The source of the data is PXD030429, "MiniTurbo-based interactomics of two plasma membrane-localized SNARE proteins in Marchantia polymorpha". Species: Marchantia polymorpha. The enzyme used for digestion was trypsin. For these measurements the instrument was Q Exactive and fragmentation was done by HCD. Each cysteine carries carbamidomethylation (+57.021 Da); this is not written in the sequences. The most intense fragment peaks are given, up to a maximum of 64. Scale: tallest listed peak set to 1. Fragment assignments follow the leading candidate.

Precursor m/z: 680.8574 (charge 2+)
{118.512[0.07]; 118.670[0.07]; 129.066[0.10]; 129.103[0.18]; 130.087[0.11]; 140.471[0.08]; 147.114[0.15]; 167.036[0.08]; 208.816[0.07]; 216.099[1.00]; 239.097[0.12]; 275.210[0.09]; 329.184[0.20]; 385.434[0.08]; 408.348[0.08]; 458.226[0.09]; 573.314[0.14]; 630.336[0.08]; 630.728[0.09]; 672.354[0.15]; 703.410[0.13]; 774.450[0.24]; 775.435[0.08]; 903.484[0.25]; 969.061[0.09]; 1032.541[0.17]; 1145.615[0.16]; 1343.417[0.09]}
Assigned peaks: 129.103 [y1-H2O+], 130.087 [y1-NH3+], 147.114 [y1+], 216.099 [b2+], 275.210 [y2+], 329.184 [b3+], 458.226 [b4+], 573.314 [y10++], 630.336 [y11++], 672.354 [prec-NH3++], 703.410 [y6+], 774.450 [y7+], 903.484 [y8+], 1032.541 [y9+], 1145.615 [y10+]
Candidate: TNLEEAEGNKKK - firm
Mods: none
Chemical formula: C56H97N17O22
Calculated mass: 1359.6994 Da
Share of listed intensity explained: 74%
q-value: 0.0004
From protein: ATP synthase epsilon chain, chloroplastic (atpE, P06285)
Location: 100-111
Measured neutral mass: 1359.700 Da